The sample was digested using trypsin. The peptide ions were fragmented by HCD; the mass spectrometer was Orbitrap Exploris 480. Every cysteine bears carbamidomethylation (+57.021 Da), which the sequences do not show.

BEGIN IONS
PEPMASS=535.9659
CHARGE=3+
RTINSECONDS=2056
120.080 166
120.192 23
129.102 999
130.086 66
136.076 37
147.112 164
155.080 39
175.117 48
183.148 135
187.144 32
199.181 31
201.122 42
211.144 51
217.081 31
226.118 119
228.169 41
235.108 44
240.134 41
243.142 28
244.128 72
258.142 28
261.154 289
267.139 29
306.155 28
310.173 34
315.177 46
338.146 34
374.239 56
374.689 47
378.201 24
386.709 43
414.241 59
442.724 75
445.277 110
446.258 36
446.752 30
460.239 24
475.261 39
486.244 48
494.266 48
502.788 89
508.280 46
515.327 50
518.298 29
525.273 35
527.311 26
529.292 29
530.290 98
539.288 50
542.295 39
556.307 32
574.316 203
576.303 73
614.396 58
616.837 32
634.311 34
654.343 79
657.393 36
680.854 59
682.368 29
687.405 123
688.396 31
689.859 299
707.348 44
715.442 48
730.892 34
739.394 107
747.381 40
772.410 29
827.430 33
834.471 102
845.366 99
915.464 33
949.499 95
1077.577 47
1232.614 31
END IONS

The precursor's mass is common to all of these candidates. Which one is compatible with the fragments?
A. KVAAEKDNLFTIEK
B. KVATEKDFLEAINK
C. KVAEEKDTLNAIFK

B
Matches (b and y ions) = 5 for A, 20 for B and 5 for C.

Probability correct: 99%
Fragment assignments: 129.10 -> y1-H2O; 689.86 -> y12^2+; 261.15 -> y2; 574.32 -> y5; 120.08 -> immonium F; 147.11 -> y1; 687.41 -> y6; 445.28 -> y4; 739.39 -> y13^2+; 834.47 -> y7; 530.29 -> p-NH3^3+; 949.50 -> y8; 654.34 -> y11^2+; 244.13 -> y2-NH3; 130.09 -> y1-NH3; 680.85 -> y12-H2O^2+; 374.24 -> y3; 211.14 -> b2-NH3; 539.29 -> y9^2+; 1077.58 -> y9; 508.28 -> b9-NH3^2+; 386.71 -> b7^2+; 228.17 -> b2; 240.13 -> internal EK-H2O; 475.26 -> y8^2+; 657.39 -> b6; 730.89 -> y13-NH3^2+; 556.31 -> y5-H2O; 616.84 -> b11^2+; 772.41 -> b7; 529.29 -> b5; 258.14 -> internal EK; 243.14 -> y2-H2O; 460.24 -> b8^2+; 378.20 -> b7-NH3^2+